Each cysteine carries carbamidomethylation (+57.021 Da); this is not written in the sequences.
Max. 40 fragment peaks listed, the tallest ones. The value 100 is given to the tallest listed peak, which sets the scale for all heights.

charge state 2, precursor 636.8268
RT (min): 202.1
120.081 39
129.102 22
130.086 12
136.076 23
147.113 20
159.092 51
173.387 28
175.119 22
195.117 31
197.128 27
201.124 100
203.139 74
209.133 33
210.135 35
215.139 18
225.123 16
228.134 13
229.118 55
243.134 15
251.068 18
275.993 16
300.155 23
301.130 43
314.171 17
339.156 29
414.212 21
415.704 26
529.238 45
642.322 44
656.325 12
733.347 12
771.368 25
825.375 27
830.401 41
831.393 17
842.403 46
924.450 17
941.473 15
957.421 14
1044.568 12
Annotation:
* 203.14 = y2
* 229.12 = b2
* 529.24 = b4
* 642.32 = b5
* 771.37 = b6
* 842.40 = b7
* 941.47 = b8
* 314.17 = y3-H2O
* 825.38 = b7-NH3
* 924.45 = b8-NH3
* 201.12 = a2
* 215.14 = internal IE-CO
* 225.12 = internal IE-H2O
* 228.13 = internal NI
* 243.13 = internal IE
* 300.16 = internal EAV
* 301.13 = internal WN
* 414.21 = internal IWN
* 159.09 = Imm-W
Sequence: DIWNIEAVEIA
How sure: high
Other possibilities: -
Modified residues: none
Chemical formula: C58H89N13O19
Calculated mass: 1271.6398 Da
Error: -0.6 ppm
Bonds covered: 7 of 10
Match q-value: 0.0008
Measured neutral mass: 1271.639 Da

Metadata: Sample details: organism: human gut microbiota; material: fecal microbes (stool). The proteins underwent trypsin digestion. Run on Orbitrap Fusion, fragmented with HCD.